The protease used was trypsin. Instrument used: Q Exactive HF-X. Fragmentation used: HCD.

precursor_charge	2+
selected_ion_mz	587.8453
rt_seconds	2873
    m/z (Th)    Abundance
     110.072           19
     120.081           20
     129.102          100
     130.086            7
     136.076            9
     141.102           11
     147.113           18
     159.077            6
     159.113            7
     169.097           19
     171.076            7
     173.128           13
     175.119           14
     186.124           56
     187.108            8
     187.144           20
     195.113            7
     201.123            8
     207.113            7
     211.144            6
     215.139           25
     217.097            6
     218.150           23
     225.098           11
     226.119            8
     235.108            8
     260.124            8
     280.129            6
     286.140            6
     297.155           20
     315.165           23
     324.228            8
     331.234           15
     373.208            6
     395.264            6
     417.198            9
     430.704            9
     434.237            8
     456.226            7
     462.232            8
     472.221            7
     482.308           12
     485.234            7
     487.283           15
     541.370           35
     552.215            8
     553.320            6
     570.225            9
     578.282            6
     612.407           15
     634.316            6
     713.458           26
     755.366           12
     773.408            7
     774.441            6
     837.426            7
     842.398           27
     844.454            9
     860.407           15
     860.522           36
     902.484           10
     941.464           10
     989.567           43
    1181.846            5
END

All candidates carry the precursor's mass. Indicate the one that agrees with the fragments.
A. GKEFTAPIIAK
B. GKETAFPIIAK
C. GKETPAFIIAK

Chosen: A (GKEFTAPIIAK).

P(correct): 0.99
Peak labels:
120.081,F immonium
129.102,y1-H2O
130.086,y1-NH3
147.113,y1
169.097,b2-NH3
186.124,b2
201.123,y2-NH3
211.144,internal-PI
218.150,y2
297.155,b3-H2O
315.165,b3
324.228,internal-PII
331.234,y3
395.264,internal-APII
434.237,a4
462.232,b4
541.370,y5
612.407,y6
634.316,b6
713.458,y7
844.454,b8
860.522,y8
989.567,y9